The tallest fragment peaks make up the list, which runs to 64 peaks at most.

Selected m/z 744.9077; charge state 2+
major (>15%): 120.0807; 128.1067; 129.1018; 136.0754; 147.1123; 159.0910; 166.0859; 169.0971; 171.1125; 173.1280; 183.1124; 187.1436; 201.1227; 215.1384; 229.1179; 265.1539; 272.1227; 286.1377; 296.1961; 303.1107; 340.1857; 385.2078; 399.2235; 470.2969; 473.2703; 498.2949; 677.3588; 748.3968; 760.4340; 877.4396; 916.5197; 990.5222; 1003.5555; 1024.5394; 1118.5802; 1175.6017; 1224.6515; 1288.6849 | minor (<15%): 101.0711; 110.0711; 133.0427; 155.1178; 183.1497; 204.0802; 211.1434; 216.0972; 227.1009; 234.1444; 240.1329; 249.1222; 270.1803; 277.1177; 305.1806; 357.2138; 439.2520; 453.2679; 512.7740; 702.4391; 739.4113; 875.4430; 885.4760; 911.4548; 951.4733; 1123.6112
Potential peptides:
1) VTLGDSGVRPLEVF, 0.99
Modified residues: none | Calculated mass: 1487.7984 Da | Precursor error: +1.6 ppm | Matched intensity: 53% | Cleavages seen: 9 of 13 | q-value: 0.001 | Observed mass: 1487.801 Da
Peak assignments:
201.1227 → b2
1175.6017 → y11
173.1280 → a2
120.0807 → imm(F)
166.0859 → y1
183.1124 → b2-H2O
187.1436 → int. TL-CO
1003.5555 → y9
1288.6849 → y12
296.1961 → b3-H2O
215.1384 → int. TL
1224.6515 → b12
265.1539 → y2
1118.5802 → y10
916.5197 → y8
171.1125 → int. LG
760.4340 → y6
286.1377 → int. LGD
229.1179 → int. EV
340.1857 → int. PLE
885.4760 → b9
211.1434 → int. PL
439.2520 → int. PLEV
183.1497 → int. PL-CO

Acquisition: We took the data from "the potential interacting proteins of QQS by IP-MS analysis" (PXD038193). Origin (species): Arabidopsis thaliana. Digested with trypsin. Fragmentation by HCD; spectra measured on LTQ.